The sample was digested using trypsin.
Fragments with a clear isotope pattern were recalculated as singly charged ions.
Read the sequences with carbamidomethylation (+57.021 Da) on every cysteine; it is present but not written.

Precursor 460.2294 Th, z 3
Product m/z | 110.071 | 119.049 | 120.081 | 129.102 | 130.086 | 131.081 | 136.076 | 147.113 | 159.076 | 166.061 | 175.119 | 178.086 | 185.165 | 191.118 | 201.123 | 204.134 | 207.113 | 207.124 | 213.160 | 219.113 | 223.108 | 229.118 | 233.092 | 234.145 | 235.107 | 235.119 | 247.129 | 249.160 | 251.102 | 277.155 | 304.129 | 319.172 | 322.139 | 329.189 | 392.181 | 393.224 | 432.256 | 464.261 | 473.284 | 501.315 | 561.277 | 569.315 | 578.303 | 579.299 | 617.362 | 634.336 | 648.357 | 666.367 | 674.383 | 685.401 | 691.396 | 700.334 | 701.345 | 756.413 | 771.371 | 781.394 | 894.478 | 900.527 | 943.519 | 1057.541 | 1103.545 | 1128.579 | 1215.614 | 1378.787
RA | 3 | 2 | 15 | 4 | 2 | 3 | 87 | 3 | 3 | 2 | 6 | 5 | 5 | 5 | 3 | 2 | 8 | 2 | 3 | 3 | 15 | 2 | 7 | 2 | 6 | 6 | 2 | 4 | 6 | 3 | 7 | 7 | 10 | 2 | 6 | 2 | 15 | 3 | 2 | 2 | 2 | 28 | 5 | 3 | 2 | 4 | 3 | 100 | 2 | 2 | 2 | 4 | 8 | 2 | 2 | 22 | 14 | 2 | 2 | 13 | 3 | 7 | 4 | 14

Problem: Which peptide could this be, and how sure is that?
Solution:
1. YSAYLDPHLSGR (prob. 99%)

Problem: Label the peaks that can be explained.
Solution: y6 666.367, Y immonium 136.076, y5 569.315, y7 781.394, a2 223.108, y4 432.256, y8 894.478, y9 1057.541, b3 322.139, int. AY-CO 207.113, y10 1128.579, y3 319.172, b3-H2O 304.129, b2-H2O 233.092, b2 251.102, int. AY 235.107, int. PH 235.119, int. YLD 392.181, y1 175.119, y11 1215.614, int. YL-CO 249.160, y6-H2O 648.357, int. SA-CO 131.081, int. SA 159.076, int. LS 201.123, int. YL 277.155, H immonium 110.071, int. PH-CO 207.124, int. LD 229.118